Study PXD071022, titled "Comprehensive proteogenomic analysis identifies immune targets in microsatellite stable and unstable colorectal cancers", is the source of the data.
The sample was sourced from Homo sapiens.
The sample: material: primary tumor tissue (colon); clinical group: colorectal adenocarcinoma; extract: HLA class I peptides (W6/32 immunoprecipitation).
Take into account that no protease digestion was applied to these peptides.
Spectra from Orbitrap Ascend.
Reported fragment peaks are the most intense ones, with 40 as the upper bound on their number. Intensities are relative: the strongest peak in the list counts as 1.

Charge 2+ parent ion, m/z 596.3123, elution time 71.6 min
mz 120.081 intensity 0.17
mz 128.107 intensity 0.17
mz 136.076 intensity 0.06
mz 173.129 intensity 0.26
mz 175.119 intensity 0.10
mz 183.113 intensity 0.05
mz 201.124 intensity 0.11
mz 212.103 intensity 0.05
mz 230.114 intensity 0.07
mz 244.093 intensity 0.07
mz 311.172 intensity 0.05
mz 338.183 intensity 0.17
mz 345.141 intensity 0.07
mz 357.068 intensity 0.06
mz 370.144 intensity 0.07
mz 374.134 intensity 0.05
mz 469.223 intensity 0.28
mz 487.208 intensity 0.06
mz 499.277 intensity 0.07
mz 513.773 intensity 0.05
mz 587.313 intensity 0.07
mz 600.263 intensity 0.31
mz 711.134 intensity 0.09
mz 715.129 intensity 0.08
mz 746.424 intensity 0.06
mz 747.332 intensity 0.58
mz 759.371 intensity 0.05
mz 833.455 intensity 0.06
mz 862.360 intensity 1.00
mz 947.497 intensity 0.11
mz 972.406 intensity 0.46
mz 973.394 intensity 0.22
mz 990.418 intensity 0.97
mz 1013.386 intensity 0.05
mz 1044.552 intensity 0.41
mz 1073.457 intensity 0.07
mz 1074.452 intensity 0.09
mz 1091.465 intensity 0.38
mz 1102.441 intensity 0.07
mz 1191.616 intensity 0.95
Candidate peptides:
* FPNSPKWTSK	fairly confident
Mods: none | Formula: C56H82N14O15 | Share of listed intensity explained: 23% | Cleavages seen: 4 of 9 | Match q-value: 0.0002 | Measured neutral mass: 1190.610 Da
Ions assigned:
y_6: 746.424
y_7: 833.455
y_8: 947.497
y_9: 1044.552
y_9-H2O^2: 513.773
parent-H2O^2: 587.313
parent: 1191.616
immonium F: 120.081
Probable co-eluting peptide: VTQDFMMYR, charge 2, m/z 595.77; its peaks: y_1 175.119, b_2 201.124, y_2 338.183, y_3 469.223, y_4 600.263, y_5 747.332, y_6 862.360, y_7 990.418, y_8 1091.465